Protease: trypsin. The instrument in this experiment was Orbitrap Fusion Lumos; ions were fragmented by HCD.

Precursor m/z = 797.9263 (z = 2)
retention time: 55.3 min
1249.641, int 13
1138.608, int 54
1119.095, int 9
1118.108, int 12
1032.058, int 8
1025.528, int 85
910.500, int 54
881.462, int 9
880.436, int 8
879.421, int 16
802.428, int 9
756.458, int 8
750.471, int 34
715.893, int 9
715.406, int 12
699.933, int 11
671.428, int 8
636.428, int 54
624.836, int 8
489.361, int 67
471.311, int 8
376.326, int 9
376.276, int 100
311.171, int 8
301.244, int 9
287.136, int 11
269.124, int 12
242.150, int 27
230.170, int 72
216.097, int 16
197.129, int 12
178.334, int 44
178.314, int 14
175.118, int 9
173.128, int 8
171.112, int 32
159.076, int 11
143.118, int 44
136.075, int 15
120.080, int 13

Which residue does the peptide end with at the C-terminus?
It is lysine (K).

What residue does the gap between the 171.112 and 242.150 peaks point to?
With a residue mass of 71.037, alanine (A) matches the gap of 71.038.

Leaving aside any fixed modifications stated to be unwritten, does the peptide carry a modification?
Yep: carbamidomethylation on C8 and a TMT 6/10/11-plex tag on K12.

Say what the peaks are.
Imm-F at 120.080 | a2 at 143.118 | AS internal at 159.076 | b2 at 171.112 | SQ internal at 216.097 | tag ion at 230.170 | b3 at 242.150 | ASQ-H2O internal at 269.124 | ASQ internal at 287.136 | b4-H2O at 311.171 | y1 at 376.276 | y2 at 489.361 | y8-H2O^2 at 624.836 | y3 at 636.428 | y4 at 750.471 | y5 at 910.500 | y6 at 1025.528 | y7 at 1138.608 | y8-NH3 at 1249.641

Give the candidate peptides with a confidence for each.
AVASQLDC(cam)NFLK(tmt) (confidence 99%)

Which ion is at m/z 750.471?
You are looking at y4 at m/z 750.471, which corresponds to the last 4 residues (NFLK), charge 1+.

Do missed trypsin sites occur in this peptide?
None present.

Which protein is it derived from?
26S proteasome regulatory subunit 10B (PSMC6, P62333), residues 186 to 197.

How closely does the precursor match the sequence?
The m/z should be 797.9267 in theory, so the error is -0.5 ppm.